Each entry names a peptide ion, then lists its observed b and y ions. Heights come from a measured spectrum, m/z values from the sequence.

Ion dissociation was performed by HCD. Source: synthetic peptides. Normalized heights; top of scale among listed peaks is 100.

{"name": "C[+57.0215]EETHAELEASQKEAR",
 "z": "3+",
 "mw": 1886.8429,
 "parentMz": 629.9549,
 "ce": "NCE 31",
 "data": [[175.119,5,"y1+"],[246.156,48,"y2+"],[290.081,57,"b2+"],[359.696,19,"y6++"],[364.637,5,"b6++"],[375.199,29,"y3+"],[395.214,52,"y7++"],[419.123,29,"b3+"],[429.158,33,"b7++"],[459.736,14,"y8++"],[485.700,19,"b8++"],[503.294,38,"y4+"],[516.278,24,"y9++"],[550.222,38,"b9++"],[580.799,14,"y10++"],[616.318,57,"y11++"],[631.352,33,"y5+"],[657.230,10,"b5+"],[684.847,95,"y12++"],[718.384,67,"y6+"],[728.267,10,"b6+"],[735.371,62,"y13++"],[789.421,62,"y7+"],[799.892,100,"y14++"],[821.854,24,"b14++"],[857.309,38,"b7+"],[864.413,24,"y15++"],[918.464,38,"y8+"],[970.393,29,"b8+"],[1031.548,24,"y9+"],[1099.436,29,"b9+"],[1160.591,19,"y10+"],[1170.473,10,"b10+"],[1231.628,24,"y11+"]]}

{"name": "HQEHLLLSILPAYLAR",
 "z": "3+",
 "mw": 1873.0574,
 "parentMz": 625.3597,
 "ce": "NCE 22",
 "data": [[323.159,5,"b5++"],[345.700,24,"y6++"],[379.701,16,"b6++"],[402.242,7,"y7++"],[436.243,22,"b7++"],[479.759,22,"b8++"],[522.303,11,"y4+"],[536.301,33,"b9++"],[592.843,67,"b10++"],[593.341,40,"y5+"],[645.310,2,"b5+"],[676.888,2,"b12++"],[690.393,100,"y6+"],[758.394,4,"b6+"],[803.477,25,"y7+"],[871.478,4,"b7+"],[916.561,5,"y8+"],[958.510,4,"b8+"],[1003.594,11,"y9+"],[1071.595,5,"b9+"],[1116.678,5,"y10+"],[1184.679,5,"b10+"]]}

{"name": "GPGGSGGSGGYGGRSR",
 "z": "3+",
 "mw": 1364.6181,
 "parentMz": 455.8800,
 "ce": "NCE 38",
 "data": [[155.081,22,"b2+"],[175.119,5,"y1+"],[212.103,9,"b3+"],[262.151,4,"y2+"],[269.124,4,"b4+"],[376.694,2,"y7++"],[405.204,5,"y8++"],[448.720,4,"y9++"],[475.274,2,"y4+"],[477.231,9,"y10++"],[505.742,27,"y11++"],[532.295,4,"y5+"],[549.258,17,"y12++"],[577.768,28,"y13++"],[606.279,100,"y14++"],[695.358,2,"y6+"],[752.380,2,"y7+"],[809.401,2,"y8+"]]}

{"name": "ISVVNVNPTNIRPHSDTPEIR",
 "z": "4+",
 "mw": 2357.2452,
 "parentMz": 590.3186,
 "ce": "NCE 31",
 "data": [[175.119,5,"y1+"],[201.123,22,"b2+"],[288.203,15,"y2+"],[300.192,6,"b3+"],[399.260,2,"b4+"],[513.303,3,"b5+"],[514.298,4,"y4+"],[544.953,20,"y14+++"],[582.968,10,"y15+++"],[604.313,7,"y10++"],[612.372,2,"b6+"],[615.346,18,"y5+"],[615.990,3,"y16+++"],[654.005,2,"y17+++"],[660.855,4,"y11++"],[687.027,4,"y18+++"],[717.876,17,"y12++"],[730.373,2,"y6+"],[768.400,12,"y13++"],[816.926,100,"y14++"],[873.948,60,"y15++"],[923.482,16,"y16++"],[980.503,20,"y17++"],[1030.038,4,"y18++"],[1036.032,3,"b19++"],[1051.517,2,"y9+"]]}

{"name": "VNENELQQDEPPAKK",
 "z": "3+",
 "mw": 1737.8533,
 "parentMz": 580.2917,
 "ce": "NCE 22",
 "data": [[147.113,1,"y1+"],[214.119,17,"b2+"],[270.679,6,"y5++"],[335.200,1,"y6++"],[343.161,5,"b3+"],[443.298,1,"y4+"],[456.743,3,"y8++"],[520.772,6,"y9++"],[540.350,9,"y5+"],[577.314,12,"y10++"],[586.247,4,"b5+"],[641.836,11,"y11++"],[669.393,3,"y6+"],[698.857,27,"y12++"],[763.378,100,"y13++"],[784.420,4,"y7+"],[820.400,97,"y14++"],[827.389,2,"b7+"],[912.479,4,"y8+"],[1070.475,1,"b9+"],[1199.517,1,"b10+"]]}

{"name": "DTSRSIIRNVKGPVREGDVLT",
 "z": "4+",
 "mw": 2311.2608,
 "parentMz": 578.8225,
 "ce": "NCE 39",
 "data": [[120.066,14,"y1+"],[233.150,2,"y2+"],[465.262,2,"b8++"],[522.283,2,"b9++"],[622.682,15,"b17+++"],[635.865,2,"b11++"],[660.331,1,"b6+"],[661.024,100,"b18+++"],[694.047,7,"b19+++"],[731.741,1,"b20+++"]]}

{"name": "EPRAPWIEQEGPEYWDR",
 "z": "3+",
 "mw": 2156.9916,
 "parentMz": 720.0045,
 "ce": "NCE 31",
 "data": [[175.119,27,"y1+"],[227.103,16,"b2+"],[290.146,15,"y2+"],[369.190,3,"b6++"],[383.204,4,"b3+"],[425.732,7,"b7++"],[433.196,37,"y6++"],[454.241,6,"b4+"],[461.706,11,"y7++"],[476.225,34,"y3+"],[490.253,7,"b8++"],[551.294,4,"b5+"],[554.283,6,"b9++"],[618.804,5,"b10++"],[639.289,44,"y4+"],[737.373,54,"b6+"],[768.331,15,"y5+"],[850.457,46,"b7+"],[865.384,56,"y6+"],[922.405,100,"y7+"],[979.500,32,"b8+"],[1051.448,39,"y8+"],[1107.558,8,"b9+"],[1179.506,20,"y9+"],[1236.601,6,"b10+"],[1293.622,7,"b11+"],[1308.549,16,"y10+"],[1421.633,3,"y11+"]]}

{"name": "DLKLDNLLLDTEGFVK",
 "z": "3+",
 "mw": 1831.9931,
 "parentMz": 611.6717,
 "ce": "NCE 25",
 "data": [[147.113,5,"y1+"],[229.118,7,"b2+"],[246.181,3,"y2+"],[340.684,2,"y6++"],[350.187,3,"b6++"],[357.213,1,"b3+"],[406.729,14,"b7++"],[450.271,9,"y4+"],[454.740,11,"y8++"],[463.271,13,"b8++"],[470.297,2,"b4+"],[511.282,4,"y9++"],[519.813,2,"b9++"],[579.314,8,"y5+"],[627.851,2,"b11++"],[680.361,24,"y6+"],[699.367,40,"b6+"],[795.388,77,"y7+"],[802.948,2,"y14++"],[812.451,89,"b7+"],[908.472,100,"y8+"],[925.535,30,"b8+"],[1021.556,13,"y9+"],[1038.619,1,"b9+"],[1153.646,1,"b10+"]]}

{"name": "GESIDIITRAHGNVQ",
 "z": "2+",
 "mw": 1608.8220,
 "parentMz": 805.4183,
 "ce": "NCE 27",
 "data": [[147.076,47,"y1+"],[187.071,7,"b2+"],[246.145,27,"y2+"],[274.103,67,"b3+"],[387.187,7,"b4+"],[417.209,20,"y4+"],[502.214,33,"b5+"],[554.268,33,"y5+"],[554.815,13,"y10++"],[612.328,13,"y11++"],[615.298,20,"b6+"],[625.305,13,"y6+"],[625.828,20,"b12++"],[668.870,27,"y12++"],[682.849,100,"b13++"],[732.384,87,"b14++"],[781.406,13,"y7+"],[882.454,47,"y8+"],[985.531,13,"b9+"],[995.538,53,"y9+"],[1056.568,33,"b10+"],[1108.622,27,"y10+"],[1193.627,47,"b11+"],[1223.649,47,"y11+"]]}

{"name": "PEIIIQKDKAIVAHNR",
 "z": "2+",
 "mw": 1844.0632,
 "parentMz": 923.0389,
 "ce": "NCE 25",
 "data": [[175.119,21,"y1+"],[227.103,34,"b2+"],[340.187,100,"b3+"],[426.221,20,"y3+"],[453.271,88,"b4+"],[497.258,36,"y4+"],[566.355,35,"b5+"],[596.326,41,"y5+"],[694.413,21,"b6+"],[696.907,34,"y12++"],[709.410,33,"y6+"],[753.449,44,"y13++"],[780.448,40,"y7+"],[809.991,59,"y14++"],[822.508,24,"b7+"],[908.542,65,"y8+"],[937.535,40,"b8+"],[1023.569,74,"y9+"],[1151.664,32,"y10+"],[1279.723,72,"y11+"],[1392.807,43,"y12+"]]}

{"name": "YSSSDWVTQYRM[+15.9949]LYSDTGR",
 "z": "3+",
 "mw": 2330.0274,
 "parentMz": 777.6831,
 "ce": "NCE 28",
 "data": [[175.119,4,"y1+"],[251.103,46,"b2+"],[333.188,29,"y3+"],[535.247,7,"y5+"],[540.194,12,"b5+"],[557.769,10,"y9++"],[639.301,19,"y10++"],[698.310,11,"y6+"],[703.330,13,"y11++"],[726.273,4,"b6+"],[753.854,79,"y12++"],[803.388,57,"y13++"],[811.394,2,"y7+"],[825.341,5,"b7+"],[896.428,60,"y14++"],[953.941,37,"y15++"],[997.457,37,"y16++"],[1040.973,100,"y17++"],[1084.489,50,"y18++"]]}